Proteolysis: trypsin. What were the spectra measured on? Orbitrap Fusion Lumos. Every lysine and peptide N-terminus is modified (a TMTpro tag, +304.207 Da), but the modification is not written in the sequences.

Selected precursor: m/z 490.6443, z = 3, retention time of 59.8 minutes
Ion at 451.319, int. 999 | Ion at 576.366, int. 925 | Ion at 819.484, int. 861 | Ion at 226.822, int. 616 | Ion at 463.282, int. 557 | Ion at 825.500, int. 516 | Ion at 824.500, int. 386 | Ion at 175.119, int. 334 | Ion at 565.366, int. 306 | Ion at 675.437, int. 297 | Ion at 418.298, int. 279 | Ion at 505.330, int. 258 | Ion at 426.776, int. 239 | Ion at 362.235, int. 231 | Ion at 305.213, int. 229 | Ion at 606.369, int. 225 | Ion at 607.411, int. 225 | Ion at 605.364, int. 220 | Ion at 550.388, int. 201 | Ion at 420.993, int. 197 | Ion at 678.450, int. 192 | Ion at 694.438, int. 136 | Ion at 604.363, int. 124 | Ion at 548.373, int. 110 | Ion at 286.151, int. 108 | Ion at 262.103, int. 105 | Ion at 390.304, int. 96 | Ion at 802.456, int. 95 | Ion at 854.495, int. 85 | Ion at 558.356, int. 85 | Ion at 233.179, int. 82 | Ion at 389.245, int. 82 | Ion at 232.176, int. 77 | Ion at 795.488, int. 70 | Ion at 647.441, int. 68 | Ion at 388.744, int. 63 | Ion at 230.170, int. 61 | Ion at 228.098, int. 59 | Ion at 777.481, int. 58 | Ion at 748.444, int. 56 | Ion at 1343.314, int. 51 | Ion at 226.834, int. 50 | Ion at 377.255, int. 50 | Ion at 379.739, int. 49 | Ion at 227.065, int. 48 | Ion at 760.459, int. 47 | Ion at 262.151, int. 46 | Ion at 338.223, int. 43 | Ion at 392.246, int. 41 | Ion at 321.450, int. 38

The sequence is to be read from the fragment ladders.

A precursor at m/z 490.6443 with charge 3+ means a neutral mass of 1468.911 Da.

With water plus a proton (19.018) as the starting point, the y ladder from the C-terminus reads:
y1 451.319: +432.301 = K(+304.21)
y2 550.388: +99.069 = V
y3 607.411: +57.023 = G
y4 694.438: +87.027 = S
y5 795.488: +101.050 = T
Subtracting the last y ion from MH+: 674.43 = residues not identified by this step

b fragments, read from the N-terminus, starting with one proton (1.007):
b1 418.298: +417.291 = L/I with the terminal +304.21
b2 505.330: +87.032 = S
b3 576.366: +71.036 = A
b4 675.437: +99.071 = V

The match is ISAVTSGVK (calculated mass 1468.911 Da). Caveat: nothing in these steps tells L from I.

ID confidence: high
Marked peaks: 451.32 (y(1)+), 576.37 (b(3)+), 675.44 (b(4)+), 418.30 (b(1)+), 505.33 (b(2)+), 305.21 (tag ion), 607.41 (y(3)+), 550.39 (y(2)+), 694.44 (y(4)+), 548.37 (a(3)+), 390.30 (a(1)+), 558.36 (b(3)-H2O+), 389.25 (y(5)-H2O++), 795.49 (y(5)+), 647.44 (a(4)+), 777.48 (y(5)-H2O+)